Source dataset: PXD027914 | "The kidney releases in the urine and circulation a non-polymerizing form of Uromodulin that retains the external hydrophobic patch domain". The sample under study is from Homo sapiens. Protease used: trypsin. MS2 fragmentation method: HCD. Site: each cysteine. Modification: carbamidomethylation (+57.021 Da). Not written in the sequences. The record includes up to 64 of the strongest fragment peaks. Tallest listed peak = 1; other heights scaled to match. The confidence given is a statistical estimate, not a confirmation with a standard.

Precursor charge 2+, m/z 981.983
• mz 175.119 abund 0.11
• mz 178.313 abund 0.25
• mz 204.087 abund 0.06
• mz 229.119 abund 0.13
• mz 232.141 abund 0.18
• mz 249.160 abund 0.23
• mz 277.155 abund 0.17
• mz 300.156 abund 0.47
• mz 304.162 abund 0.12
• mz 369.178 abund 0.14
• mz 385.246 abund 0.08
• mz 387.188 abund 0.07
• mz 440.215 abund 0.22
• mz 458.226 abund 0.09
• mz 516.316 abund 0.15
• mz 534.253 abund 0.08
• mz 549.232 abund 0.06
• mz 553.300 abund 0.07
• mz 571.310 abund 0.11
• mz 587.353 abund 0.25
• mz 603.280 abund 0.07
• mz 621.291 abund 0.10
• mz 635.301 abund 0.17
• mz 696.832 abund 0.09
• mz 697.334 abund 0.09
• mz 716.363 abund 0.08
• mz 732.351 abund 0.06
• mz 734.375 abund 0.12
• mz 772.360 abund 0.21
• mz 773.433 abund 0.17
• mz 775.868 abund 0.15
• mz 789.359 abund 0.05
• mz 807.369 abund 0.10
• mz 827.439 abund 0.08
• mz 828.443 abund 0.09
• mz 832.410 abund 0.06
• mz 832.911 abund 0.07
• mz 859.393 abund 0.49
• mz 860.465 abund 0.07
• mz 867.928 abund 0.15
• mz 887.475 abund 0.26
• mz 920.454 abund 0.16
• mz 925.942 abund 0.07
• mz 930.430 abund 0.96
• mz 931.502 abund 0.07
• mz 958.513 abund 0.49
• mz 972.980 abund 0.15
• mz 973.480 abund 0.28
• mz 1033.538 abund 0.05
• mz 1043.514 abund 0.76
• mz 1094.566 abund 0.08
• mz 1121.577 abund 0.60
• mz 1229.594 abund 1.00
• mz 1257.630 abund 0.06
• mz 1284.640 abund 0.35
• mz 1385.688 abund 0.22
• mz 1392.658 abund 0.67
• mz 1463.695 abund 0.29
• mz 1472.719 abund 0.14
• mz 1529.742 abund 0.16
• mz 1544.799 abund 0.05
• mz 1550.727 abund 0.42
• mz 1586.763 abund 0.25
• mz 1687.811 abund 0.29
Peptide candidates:
1) LDALSAYWIASHTTEER [secure]
Elemental formula: C87H131N23O29 | Calculated mass: 1961.9483 Da | Explained intensity: 57% | Bond coverage: 14 of 16 | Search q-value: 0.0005 | Neutral mass: 1961.951 Da | Peptide ends: one end was not made by the enzyme | Order not shown by the fragments: L1-D2, T14-E15
Explained peaks:
175.119,y(1)
304.162,y(2)
534.253,y(4)
635.301,y(5)
772.360,y(6)
859.393,y(7)
930.430,y(8)
1043.514,y(9)
1229.594,y(10)
1392.658,y(11)
696.832,y(11)²⁺
1463.695,y(12)
732.351,y(12)²⁺
1550.727,y(13)
775.868,y(13)²⁺
832.410,y(14)²⁺
867.928,y(15)²⁺
229.119,b(2)
300.156,b(3)
571.310,b(6)
734.375,b(7)
920.454,b(8)
1033.538,b(9)
553.300,b(6)-H2O
716.363,b(7)-H2O
972.980,prec-H2O²⁺
387.188,DALS internal
697.334,y(11)²⁺ iso1
832.911,y(14)²⁺ iso1
973.480,prec-H2O²⁺ iso1